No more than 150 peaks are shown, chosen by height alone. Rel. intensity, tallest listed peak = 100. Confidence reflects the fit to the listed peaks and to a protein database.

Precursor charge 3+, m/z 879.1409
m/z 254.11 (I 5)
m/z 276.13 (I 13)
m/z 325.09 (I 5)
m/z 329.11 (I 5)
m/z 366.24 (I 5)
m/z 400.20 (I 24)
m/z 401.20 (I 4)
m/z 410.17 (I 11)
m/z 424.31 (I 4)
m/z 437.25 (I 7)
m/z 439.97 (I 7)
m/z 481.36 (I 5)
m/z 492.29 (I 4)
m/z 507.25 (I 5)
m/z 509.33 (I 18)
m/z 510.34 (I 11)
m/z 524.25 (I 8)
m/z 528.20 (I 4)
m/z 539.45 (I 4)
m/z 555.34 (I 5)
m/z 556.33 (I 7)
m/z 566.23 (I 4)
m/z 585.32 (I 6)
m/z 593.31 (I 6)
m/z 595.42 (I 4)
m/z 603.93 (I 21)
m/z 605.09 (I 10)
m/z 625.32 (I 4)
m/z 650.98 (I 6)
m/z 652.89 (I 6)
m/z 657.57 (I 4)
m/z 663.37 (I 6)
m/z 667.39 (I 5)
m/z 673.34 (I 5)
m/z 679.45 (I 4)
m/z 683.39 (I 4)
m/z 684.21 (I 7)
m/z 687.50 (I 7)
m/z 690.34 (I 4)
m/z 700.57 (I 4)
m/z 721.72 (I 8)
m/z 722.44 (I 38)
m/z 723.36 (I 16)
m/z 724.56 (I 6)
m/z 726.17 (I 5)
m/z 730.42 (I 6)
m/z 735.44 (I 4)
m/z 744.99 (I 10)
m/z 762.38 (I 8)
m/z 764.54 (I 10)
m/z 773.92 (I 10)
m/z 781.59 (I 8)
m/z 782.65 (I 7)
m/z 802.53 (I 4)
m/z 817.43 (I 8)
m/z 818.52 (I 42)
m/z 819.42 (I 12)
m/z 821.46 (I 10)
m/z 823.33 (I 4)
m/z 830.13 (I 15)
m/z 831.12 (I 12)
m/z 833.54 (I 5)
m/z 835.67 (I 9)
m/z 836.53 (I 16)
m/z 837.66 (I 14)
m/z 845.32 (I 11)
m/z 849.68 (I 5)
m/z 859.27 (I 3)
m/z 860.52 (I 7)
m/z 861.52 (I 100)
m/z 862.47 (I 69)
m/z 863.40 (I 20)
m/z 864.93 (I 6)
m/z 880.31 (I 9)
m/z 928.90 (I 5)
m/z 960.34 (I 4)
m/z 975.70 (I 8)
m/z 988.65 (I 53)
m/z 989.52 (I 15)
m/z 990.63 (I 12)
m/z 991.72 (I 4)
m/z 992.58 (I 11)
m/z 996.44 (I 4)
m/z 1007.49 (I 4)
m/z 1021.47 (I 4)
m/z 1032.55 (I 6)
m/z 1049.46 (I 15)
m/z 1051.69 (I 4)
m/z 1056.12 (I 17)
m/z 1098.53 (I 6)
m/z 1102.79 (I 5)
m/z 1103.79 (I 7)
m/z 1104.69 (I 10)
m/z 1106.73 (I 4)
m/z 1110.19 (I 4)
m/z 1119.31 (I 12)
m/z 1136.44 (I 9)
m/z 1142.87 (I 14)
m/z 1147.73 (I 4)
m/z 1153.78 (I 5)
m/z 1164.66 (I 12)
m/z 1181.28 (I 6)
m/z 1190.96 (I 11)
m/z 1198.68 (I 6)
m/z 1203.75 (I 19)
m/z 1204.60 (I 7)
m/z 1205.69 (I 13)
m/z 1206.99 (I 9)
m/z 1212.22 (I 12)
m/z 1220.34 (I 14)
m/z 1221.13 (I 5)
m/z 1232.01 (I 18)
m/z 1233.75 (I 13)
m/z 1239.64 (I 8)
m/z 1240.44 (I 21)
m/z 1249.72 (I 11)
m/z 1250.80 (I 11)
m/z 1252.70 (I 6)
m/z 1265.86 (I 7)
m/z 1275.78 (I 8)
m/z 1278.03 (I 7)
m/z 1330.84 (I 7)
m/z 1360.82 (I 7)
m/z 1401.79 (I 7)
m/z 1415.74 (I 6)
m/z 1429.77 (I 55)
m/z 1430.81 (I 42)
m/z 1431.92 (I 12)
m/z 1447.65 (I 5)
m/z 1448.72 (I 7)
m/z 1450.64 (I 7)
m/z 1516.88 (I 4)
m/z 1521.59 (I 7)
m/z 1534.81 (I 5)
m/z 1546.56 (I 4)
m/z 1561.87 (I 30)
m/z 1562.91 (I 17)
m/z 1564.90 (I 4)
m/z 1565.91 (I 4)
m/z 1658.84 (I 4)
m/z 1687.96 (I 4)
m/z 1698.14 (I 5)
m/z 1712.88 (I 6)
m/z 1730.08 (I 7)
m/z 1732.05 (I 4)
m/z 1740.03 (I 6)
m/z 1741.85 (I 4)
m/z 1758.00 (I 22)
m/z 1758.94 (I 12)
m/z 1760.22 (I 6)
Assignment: VPPSQPRPESKPESQIPPQRPQR (0.99)
PTMs: none
Molecular formula: C114H187N37O35
Share of listed intensity explained: 34%
Bonds covered: 11 of 22
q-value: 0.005
Measured neutral mass: 2634.401 Da
Fragment ions: y_7-NH3 (861.52), y_7-NH3 13C (862.47), b_13 (1429.77), b_9 (988.65), b_13 13C (1430.81), y_3 (400.20), b_16 (1758.00), y_10^2 (603.93), b_11 (1203.75), b_5 (509.33), b_9 13C (989.52), y_21^2 (1220.34), b_3-H2O (276.13), b_16 13C (1758.94), y_6-NH3 (764.54), b_22^3 (821.46), y_7-H2O (860.52), y_4 (556.33), b_11 13C (1204.60), b_12^2 (650.98), y_5-NH3 (667.39), b_14 (1516.88), y_3 13C (401.20), b_5-NH3 (492.29)

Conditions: Proteolysis was carried out with trypsin. These spectra were measured on LTQ Orbitrap Elite. Fragment tolerance: 0.5 m/z.